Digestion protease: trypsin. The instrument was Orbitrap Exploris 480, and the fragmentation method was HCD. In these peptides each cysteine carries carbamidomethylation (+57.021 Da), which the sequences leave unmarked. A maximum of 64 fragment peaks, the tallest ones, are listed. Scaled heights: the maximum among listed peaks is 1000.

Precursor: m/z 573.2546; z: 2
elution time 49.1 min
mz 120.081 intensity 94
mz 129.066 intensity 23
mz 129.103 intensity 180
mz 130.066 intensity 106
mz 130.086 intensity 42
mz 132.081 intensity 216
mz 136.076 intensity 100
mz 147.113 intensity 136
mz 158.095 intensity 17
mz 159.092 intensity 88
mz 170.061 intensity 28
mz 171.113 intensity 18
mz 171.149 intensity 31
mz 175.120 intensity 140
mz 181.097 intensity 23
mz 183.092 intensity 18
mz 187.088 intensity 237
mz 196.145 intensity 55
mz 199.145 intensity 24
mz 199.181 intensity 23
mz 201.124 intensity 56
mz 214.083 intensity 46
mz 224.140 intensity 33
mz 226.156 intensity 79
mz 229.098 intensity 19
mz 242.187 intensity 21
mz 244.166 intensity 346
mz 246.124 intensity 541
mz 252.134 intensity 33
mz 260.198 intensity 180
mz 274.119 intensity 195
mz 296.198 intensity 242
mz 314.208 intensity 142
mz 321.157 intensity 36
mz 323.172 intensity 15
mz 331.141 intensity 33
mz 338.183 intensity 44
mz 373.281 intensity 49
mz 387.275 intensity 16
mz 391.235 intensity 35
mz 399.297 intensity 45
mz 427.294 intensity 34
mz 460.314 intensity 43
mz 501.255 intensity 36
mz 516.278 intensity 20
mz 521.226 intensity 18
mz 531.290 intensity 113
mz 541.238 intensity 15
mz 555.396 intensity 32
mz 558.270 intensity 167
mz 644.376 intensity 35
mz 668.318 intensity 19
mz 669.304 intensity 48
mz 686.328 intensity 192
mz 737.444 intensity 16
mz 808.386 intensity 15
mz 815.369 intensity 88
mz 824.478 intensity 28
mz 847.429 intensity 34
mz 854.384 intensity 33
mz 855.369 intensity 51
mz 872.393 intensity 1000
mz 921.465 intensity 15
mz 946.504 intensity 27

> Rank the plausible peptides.
SWGEQGYYR
Reliability: 0.99

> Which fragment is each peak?
136.076,imm Y
158.095,y1-NH3
159.092,imm W
175.120,y1
246.124,a2
274.119,b2
321.157,y2-NH3
331.141,b3
338.183,y2
521.226,y8-NH3++
541.238,y4-NH3
558.270,y4
669.304,y5-NH3
686.328,y5
815.369,y6
854.384,y7-H2O
855.369,y7-NH3
872.393,y7